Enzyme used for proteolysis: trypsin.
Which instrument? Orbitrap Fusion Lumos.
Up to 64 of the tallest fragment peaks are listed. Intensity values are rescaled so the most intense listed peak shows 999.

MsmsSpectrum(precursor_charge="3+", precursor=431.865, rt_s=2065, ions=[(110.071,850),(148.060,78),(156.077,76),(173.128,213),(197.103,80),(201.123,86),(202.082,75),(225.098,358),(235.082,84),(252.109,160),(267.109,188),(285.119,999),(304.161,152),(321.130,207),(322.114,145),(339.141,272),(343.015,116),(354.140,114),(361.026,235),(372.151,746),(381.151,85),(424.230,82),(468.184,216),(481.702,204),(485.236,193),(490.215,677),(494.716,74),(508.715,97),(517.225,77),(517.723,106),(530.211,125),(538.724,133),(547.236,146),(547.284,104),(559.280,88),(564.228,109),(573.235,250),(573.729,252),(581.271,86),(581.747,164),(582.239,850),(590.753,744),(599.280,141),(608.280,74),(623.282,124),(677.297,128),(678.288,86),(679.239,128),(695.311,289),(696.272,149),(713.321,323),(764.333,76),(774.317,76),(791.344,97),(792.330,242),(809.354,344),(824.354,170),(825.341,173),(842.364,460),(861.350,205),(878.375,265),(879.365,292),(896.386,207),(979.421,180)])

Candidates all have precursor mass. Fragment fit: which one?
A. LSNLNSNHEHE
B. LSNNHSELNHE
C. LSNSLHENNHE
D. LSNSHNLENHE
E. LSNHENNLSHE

E, LSNHENNLSHE. Series b and y, matched ions: 7 for A, 7 for B, 7 for C, 7 for D and 15 for E.

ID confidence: 0.99
Fragment ions: 110.07: Imm-H, 148.06: y1, 173.13: a2, 197.10: internal SH-CO, 201.12: b2, 202.08: internal SN, 225.10: internal SH, 252.11: internal NH, 267.11: y2-H2O, 285.12: y2, 321.13: internal SNH-H2O, 339.14: internal SNH, 354.14: y3-H2O, 372.15: y3, 381.15: internal NHE, 468.18: internal SNHE, 481.70: y8-NH3++, 485.24: y4, 490.22: y8++, 538.72: y9-NH3++, 547.24: y9++, 581.27: b5, 581.75: y10-H2O++, 582.24: y10-NH3++, 590.75: y10++, 599.28: y5, 677.30: b6-H2O, 678.29: b6-NH3, 695.31: b6, 713.32: y6, 791.34: b7-H2O, 792.33: b7-NH3, 809.35: b7, 824.35: y7-H2O, 825.34: y7-NH3, 842.36: y7, 979.42: y8